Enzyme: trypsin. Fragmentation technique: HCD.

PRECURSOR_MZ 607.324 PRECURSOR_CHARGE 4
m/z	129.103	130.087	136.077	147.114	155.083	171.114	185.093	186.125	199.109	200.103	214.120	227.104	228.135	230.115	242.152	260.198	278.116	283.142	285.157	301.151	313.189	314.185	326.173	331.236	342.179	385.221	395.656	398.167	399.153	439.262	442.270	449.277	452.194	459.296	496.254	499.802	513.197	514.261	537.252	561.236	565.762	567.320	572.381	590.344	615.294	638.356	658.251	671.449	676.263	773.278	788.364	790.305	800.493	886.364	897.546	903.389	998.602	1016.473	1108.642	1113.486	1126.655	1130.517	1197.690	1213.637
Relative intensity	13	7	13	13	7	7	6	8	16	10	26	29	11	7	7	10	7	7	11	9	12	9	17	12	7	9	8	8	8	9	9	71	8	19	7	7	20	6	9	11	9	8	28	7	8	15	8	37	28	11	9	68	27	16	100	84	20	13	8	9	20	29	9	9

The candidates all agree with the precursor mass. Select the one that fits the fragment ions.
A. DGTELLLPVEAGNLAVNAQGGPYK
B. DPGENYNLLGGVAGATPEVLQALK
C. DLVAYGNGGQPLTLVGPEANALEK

B (DPGENYNLLGGVAGATPEVLQALK). Matched b and y ions per candidate: 1 for A, 20 for B and 1 for C.

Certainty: 0.85
Alternative assignments: PDGENYNLLGGVAGATPEVLQALK - 0.15
Explained peaks for the leading candidate: y1-H2O (129.103); y1-NH3 (130.087); Y immonium (136.077); y1 (147.114); internal PG (155.083); internal LG (171.114); a2 (185.093); internal TP (199.109); internal QA (200.103); internal GGV (214.120); internal PE (227.104); internal NL (228.135); internal GAT (230.115); internal LQ (242.152); y2 (260.198); internal NY (278.116); internal GGVA (285.157); internal AGAT (301.151); internal LQA (313.189); internal PEV (326.173); y3 (331.236); internal PGEN (398.167); b4 (399.153); y4-NH3 (442.270); y8²⁺ (449.277); y4 (459.296); y9²⁺ (499.802); b5 (513.197); internal PGENY (561.236); internal PEVLQ (567.320); y5 (572.381); y12-H2O²⁺ (590.344); internal PEVLQA (638.356); b6-H2O (658.251); y6 (671.449); b6 (676.263); b7-NH3 (773.278); b7 (790.305); y7 (800.493); b8-NH3 (886.364); y8 (897.546); b8 (903.389); y9 (998.602); b9 (1016.473); y11-H2O (1108.642); b11-NH3 (1113.486); y11 (1126.655); b11 (1130.517); y12 (1197.690); prec²⁺ (1213.637)